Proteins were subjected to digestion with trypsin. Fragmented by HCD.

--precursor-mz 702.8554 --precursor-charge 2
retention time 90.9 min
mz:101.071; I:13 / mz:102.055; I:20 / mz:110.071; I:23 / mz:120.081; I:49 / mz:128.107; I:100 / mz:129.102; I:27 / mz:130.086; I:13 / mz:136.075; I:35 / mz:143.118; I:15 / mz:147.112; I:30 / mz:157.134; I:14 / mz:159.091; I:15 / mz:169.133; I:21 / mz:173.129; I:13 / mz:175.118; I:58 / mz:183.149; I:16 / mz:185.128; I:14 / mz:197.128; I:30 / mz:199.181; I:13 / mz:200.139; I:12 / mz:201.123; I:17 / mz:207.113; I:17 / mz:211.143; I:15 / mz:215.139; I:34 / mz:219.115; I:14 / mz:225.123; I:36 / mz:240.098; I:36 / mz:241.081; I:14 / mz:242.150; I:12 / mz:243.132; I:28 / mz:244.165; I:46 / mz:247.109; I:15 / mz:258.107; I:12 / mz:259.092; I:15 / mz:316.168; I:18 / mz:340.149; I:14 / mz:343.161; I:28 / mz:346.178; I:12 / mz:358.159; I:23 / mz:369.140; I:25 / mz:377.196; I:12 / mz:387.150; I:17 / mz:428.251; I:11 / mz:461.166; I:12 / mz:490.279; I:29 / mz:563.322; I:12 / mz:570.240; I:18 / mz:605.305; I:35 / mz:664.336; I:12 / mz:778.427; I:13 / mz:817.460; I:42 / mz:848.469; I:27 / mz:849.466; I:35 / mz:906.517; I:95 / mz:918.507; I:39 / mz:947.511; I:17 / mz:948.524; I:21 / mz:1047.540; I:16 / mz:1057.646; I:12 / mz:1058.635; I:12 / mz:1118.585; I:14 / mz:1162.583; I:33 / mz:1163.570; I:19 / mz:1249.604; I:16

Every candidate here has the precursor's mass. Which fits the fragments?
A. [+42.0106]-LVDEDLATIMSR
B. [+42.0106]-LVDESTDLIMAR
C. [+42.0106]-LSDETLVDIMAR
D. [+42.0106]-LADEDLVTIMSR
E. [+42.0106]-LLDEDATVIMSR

Answer: C ([+42.0106]-LSDETLVDIMAR).

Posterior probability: 85%
Peaks accounted for: 128.11 (a1), 175.12 (y1), 817.46 (y7), 918.51 (y8), 225.12 (b2-H2O), 605.31 (y5), 215.14 (a2), 1162.58 (y10), 490.28 (y4), 243.13 (b2), 358.16 (b3), 102.06 (imm. E), 316.17 (internal-IMA), 570.24 (b5-H2O), 1249.60 (y11), 1047.54 (y9), 340.15 (b3-H2O), 377.20 (y3)